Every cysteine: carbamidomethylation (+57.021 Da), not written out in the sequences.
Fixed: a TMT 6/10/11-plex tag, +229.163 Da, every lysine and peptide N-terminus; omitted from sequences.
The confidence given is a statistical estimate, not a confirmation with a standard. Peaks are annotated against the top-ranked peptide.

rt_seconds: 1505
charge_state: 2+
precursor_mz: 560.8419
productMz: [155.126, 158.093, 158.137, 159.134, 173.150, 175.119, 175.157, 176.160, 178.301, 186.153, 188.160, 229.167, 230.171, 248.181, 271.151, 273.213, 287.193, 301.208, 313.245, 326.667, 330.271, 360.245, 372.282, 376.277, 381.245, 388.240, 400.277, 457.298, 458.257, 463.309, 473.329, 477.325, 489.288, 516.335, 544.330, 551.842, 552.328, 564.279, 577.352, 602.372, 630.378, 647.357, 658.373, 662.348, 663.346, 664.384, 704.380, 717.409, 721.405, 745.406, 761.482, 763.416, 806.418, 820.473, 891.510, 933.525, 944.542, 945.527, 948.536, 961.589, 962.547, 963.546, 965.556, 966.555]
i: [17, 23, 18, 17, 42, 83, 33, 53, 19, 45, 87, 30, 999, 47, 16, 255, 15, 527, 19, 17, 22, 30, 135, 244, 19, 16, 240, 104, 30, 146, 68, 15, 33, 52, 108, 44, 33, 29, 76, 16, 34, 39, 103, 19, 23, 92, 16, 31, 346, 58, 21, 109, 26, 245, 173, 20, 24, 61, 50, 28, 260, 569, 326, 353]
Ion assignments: 376.277 = y1+ +K; 463.309 = y2+ +S; 577.352 = y3+ +N; 664.384 = y4+ +S; 721.405 = y5+ +G; 287.193 = b1+ +G; 400.277 = b2+ +I; 457.298 = b3+ +G; 544.330 = b4+ +S; 658.373 = b5+ +N; 745.406 = b6+ +S; 647.357 = y4-NH3+; 704.380 = y5-NH3+; 372.282 = a2+; 516.335 = a4+; 630.378 = a5+; 717.409 = a6+; 552.328 = parent-NH3++; 230.171 = whole tag
Ranking: {"GIGSNSK": "99%"}
Modifications: only the fixed ones | Chemical formula: C42[13C]8H87N11[15N]2O15 | Monoisotopic mass: 1119.6654 Da | Error: +3.5 ppm | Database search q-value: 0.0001 | Protein match: SPATA31 subfamily H member 1 (Spata31h1, A0A1W2P6U8) | Position in protein: 1908-1914 | Organism: Mus musculus | Precursor neutral mass: 1119.669 Da | Residues the ladder does not order: none

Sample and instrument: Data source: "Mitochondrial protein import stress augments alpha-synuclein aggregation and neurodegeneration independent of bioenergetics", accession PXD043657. Organism of origin: Mus musculus. Triton X-100 insoluble spinal cord fraction, EasyPep trypsin/Lys-C digestion, TMT labelling, pooled, high-pH reversed-phase fractionation into 8 fractions, 135 min nanoLC gradient, Orbitrap Fusion Lumos, MS2 at 50k resolution. Digestion of the proteins employed trypsin. Instrument used: Orbitrap Fusion Lumos.